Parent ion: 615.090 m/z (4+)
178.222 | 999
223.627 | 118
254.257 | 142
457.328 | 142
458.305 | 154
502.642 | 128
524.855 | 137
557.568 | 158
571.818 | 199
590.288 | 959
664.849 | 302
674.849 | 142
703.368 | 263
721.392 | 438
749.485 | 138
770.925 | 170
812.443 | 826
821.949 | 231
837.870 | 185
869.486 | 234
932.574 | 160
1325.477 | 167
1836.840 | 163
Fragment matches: 590.288 (y7), 812.443 (b16-H2O 2+), 721.392 (b14 2+), 664.849 (b13 2+), 703.368 (y8), 571.818 (b11 2+), 770.925 (b15 2+)
Match: ALHGVSLVVHEGELVTLLGSNGAGK
ID confidence: 0.90
Other candidates: none found
Modified residues: none
Molecular formula: C108H181N31O34
Matched intensity: 48%
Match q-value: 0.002
Precursor neutral mass: 2456.331 Da

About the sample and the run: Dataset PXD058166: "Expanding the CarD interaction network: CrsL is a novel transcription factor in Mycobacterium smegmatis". Sample organism: Mycolicibacterium smegmatis. Experimental condition: material: cells; genotype: CarD-FLAG; treatment: anhydrotetracycline induction; dose: 1 ng/mL anhydrotetracycline; time: stationary phase (24 h); medium: Middlebrook 7H9 with 0.2% glycerol and 0.05% Tween 80; extract: anti-FLAG immunoprecipitation eluate. Proteolysis was carried out with trypsin. MS/MS on Orbitrap Fusion Lumos, fragmentation by HCD.